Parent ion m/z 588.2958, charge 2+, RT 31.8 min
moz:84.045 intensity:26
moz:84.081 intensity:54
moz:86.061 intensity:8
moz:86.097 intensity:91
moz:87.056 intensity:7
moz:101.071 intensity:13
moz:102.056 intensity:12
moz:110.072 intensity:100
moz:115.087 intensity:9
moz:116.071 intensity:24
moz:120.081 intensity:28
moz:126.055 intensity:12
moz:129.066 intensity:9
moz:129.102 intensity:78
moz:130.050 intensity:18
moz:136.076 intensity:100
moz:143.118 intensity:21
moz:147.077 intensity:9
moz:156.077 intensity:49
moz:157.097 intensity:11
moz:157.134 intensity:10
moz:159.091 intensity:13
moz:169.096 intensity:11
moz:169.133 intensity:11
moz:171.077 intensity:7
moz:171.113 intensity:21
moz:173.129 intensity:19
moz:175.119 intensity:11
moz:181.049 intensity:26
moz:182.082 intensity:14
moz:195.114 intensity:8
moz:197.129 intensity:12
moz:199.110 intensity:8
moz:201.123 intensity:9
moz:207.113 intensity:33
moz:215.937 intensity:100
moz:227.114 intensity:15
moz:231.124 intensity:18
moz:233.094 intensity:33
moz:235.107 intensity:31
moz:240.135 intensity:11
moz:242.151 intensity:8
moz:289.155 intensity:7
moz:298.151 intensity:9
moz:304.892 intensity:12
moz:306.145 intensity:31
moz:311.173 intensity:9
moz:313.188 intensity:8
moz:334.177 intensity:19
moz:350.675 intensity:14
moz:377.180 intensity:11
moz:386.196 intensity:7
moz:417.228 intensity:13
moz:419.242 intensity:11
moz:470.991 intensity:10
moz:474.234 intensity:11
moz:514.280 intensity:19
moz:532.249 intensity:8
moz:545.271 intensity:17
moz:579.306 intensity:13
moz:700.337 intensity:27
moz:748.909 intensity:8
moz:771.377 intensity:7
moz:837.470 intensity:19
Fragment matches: 156.08 y1 +H, 227.11 y2 +A, 298.15 y3 +A, 532.25 y5 +AY, 700.34 y7 +PA, 350.68 y7 2+, 771.38 y8 +A, 386.20 y8 2+, 171.11 b2 +VA, 334.18 b3 +Y, 143.12 a2, 240.14 int AAP, 306.15 int AYA, 311.17 int AAPA, 377.18 int AYAA, 474.23 int PAAYA, 545.27 int PAAYAA, 110.07 immonium H, 136.08 immonium Y
Top candidate: VAYAAPAAYAAH
Assignment confidence: 0.99
Neutral mass: 1174.577 Da

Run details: The biological material was derived from Hermetia illucens. Sample conditions: material: whole larvae; time: fifth-instar larvae, 24 h after challenge; treatment: untreated control; extract: 8 M urea lysate, ultrafiltration filtrate (peptides). Data were acquired on peptides that had not been treated with a protease. Spectra were acquired by HCD fragmentation; the instrument was Q Exactive HF-X.